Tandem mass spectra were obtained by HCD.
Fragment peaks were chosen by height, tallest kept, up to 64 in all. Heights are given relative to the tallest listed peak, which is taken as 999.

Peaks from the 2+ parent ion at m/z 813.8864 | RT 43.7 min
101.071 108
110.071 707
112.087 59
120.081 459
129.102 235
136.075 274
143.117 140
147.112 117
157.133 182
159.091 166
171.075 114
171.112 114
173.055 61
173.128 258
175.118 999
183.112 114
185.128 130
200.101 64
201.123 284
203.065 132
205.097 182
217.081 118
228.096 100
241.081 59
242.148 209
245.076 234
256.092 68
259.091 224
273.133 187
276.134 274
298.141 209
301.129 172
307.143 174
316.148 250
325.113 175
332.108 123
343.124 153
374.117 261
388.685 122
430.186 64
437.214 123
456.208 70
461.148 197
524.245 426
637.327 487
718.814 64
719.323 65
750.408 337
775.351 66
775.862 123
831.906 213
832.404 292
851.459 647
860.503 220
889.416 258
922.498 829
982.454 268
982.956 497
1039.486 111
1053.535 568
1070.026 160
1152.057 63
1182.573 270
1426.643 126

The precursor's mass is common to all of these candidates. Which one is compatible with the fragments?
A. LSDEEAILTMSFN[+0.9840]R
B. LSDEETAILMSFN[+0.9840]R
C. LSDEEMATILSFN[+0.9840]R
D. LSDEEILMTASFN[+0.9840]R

Chosen: C (LSDEEMATILSFN[+0.9840]R). Match counts for b and y ions: 8 for A, 8 for B, 12 for C and 8 for D.

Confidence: almost certain, 99%
What each peak is:
| m/z | ion |
|---|---|
| 112.09 | imm. R-NH3 |
| 120.08 | imm. F |
| 173.13 | a2 |
| 175.12 | y1 |
| 183.11 | b2-H2O |
| 201.12 | b2 |
| 203.07 | int(SD) |
| 217.08 | int(DE-CO) |
| 241.08 | int(EE-H2O) |
| 245.08 | int(DE) |
| 259.09 | int(EE) |
| 298.14 | b3-H2O |
| 316.15 | b3 |
| 332.11 | int(SDE) |
| 374.12 | int(DEE) |
| 437.21 | y3 |
| 461.15 | int(SDEE) |
| 524.25 | y4 |
| 637.33 | y5 |
| 750.41 | y6 |
| 851.46 | y7 |
| 922.50 | y8 |
| 1053.54 | y9 |
| 1182.57 | y10 |
| 1426.64 | y12 |